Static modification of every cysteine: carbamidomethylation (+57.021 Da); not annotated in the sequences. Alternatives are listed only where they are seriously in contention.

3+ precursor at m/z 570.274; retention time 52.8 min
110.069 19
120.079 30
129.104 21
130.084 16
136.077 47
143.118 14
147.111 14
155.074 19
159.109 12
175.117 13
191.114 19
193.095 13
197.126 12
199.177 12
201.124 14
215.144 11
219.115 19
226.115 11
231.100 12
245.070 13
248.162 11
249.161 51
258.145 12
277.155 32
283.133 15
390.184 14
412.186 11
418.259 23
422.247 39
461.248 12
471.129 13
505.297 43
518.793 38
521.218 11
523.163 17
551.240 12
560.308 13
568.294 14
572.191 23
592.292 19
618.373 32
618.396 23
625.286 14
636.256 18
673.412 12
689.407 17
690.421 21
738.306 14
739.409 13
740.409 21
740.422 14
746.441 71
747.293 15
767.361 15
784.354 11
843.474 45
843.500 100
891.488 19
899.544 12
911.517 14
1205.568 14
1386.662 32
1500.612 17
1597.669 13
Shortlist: {"LYEDDETPGALSGLTK": "99%"}
Modified residues: none | Backbone bonds with an ion: 11 of 15 | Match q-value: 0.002 | Species: Pan troglodytes | Measured neutral mass: 1707.800 Da
Marked peaks:
147.11  y1
248.16  y2
418.26  y4
505.30  y5
618.37  y6
689.41  y7
746.44  y8
843.50  y9
422.25  y9(2+)
277.16  b2
521.22  b4
636.26  b5
130.08  y1-NH3
201.12  y4-NH3(2+)
747.29  b6-H2O
249.16  a2
226.12  internal-PGA
258.15  internal-LSG
523.16  internal-YEDD
136.08  imm Y

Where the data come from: The study covers Pan troglodytes and Pongo pygmaeus. Sample conditions: material: sperm cells. Digestion protease: trypsin. Mass spectrometer: Orbitrap Fusion.